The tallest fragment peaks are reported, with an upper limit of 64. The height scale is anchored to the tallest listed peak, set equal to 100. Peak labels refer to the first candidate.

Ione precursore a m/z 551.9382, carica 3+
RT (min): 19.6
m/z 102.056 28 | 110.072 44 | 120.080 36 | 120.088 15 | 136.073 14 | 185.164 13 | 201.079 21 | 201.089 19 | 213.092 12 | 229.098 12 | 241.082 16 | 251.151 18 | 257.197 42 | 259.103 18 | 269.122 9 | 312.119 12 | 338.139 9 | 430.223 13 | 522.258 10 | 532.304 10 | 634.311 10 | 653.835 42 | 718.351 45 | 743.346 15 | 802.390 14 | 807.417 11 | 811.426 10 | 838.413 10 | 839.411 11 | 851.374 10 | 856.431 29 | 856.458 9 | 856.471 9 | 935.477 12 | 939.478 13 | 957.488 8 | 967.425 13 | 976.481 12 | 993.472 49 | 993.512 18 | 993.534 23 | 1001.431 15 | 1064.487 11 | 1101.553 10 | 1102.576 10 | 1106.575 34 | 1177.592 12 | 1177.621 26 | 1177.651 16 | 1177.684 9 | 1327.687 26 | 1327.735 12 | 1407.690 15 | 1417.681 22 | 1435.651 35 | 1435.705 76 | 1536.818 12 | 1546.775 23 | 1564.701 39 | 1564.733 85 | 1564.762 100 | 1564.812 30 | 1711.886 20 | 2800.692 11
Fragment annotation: 743.35 [b6], 856.43 [b7], 993.51 [b8], 1106.58 [b9], 1177.62 [b10], 653.84 [b11 2+], 1435.71 [b12], 718.35 [b12 2+], 1564.76 [b13], 201.09 [y2-H2O], 839.41 [b7-NH3], 976.48 [b8-NH3], 1417.68 [b12-H2O], 102.06 [Imm-E], 110.07 [Imm-H]
Candidate sequences:
#1 NEKEEIIHIAEEEA	0.99
Elemental formula: C70H112N18O28; Calculated mass: 1652.7893 Da; Error: +2.1 ppm; Intensity explained: 37%; Protein's organism: Homo sapiens; Observed mass: 1652.793 Da; Order taken from the database: N1-I6

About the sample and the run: Sample: Homo sapiens. Note that the peptides were measured with no protease digestion. Instrument = TripleTOF 5600.